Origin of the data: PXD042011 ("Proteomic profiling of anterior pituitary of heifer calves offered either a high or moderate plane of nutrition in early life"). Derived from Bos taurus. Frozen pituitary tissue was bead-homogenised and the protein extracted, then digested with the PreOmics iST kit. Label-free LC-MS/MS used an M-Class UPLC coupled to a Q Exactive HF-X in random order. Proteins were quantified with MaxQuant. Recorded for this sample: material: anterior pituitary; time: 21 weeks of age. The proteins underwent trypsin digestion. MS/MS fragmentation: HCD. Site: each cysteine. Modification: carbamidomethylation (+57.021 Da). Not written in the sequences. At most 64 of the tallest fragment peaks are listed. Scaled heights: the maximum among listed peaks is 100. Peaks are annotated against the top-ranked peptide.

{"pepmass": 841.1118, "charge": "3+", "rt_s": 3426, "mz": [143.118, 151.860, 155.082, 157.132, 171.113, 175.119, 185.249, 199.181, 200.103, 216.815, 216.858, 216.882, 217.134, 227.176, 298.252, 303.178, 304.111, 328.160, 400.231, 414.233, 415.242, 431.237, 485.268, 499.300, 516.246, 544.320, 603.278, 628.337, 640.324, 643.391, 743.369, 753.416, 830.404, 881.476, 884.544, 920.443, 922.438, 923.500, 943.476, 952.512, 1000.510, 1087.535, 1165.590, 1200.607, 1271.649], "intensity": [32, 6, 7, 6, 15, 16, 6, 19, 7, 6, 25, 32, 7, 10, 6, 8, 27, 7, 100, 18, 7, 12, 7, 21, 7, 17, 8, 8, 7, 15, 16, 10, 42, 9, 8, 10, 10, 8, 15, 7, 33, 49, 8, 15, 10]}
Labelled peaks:
143.118: a2
171.113: b2
175.119: y1
200.103: internal QA
303.178: y2
328.160: internal QAQ
400.231: y3
414.233: internal PSTK
499.300: y4
628.337: y5
743.369: y6
830.404: y7
881.476: b18-NH3²⁺
943.476: y8
1000.510: y9
1087.535: y10
1165.590: b23-NH3²⁺
1200.607: y11
1271.649: y12
Candidate sequences:
#1 AVPSTKPEIQAQALSGLSDEVPQR, near certain, 99%
Calculated monoisotopic mass: 2520.3184 Da; Intensity explained: 60%; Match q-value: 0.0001; Protein's organism: Bos taurus; Order taken from the database: A1-V2, P3-Q12